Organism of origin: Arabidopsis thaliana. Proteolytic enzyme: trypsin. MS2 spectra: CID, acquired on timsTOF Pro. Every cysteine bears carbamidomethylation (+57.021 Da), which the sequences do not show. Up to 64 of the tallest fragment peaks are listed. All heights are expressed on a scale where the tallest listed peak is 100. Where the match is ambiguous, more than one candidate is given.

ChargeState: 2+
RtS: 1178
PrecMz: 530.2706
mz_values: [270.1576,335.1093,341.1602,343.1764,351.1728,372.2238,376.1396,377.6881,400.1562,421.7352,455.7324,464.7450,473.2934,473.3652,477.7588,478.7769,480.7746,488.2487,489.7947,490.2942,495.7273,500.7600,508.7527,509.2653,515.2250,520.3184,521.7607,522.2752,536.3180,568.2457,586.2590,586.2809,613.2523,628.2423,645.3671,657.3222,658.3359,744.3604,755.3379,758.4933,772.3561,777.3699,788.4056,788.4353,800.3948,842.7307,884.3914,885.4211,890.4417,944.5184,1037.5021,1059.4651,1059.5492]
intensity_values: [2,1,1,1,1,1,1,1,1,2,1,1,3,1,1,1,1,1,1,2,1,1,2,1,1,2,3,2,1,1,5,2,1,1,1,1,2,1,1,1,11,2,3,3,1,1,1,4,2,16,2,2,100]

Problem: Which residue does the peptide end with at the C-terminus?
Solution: Arginine, i.e. R.

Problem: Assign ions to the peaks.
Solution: 788.4056 (y6) | 944.5184 (y7 +R) | 515.2250 (b4) | 586.2590 (b5 +A) | 885.4211 (b7 +WI) | 568.2457 (b5-H2O) | 521.7607 (precursor-NH3^2+)

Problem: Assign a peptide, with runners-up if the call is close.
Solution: DRNEAWIR, probability 99%

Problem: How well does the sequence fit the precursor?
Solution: A theoretical m/z of 530.2701 puts the error at +0.9 ppm.

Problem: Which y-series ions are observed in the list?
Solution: y6 and y7.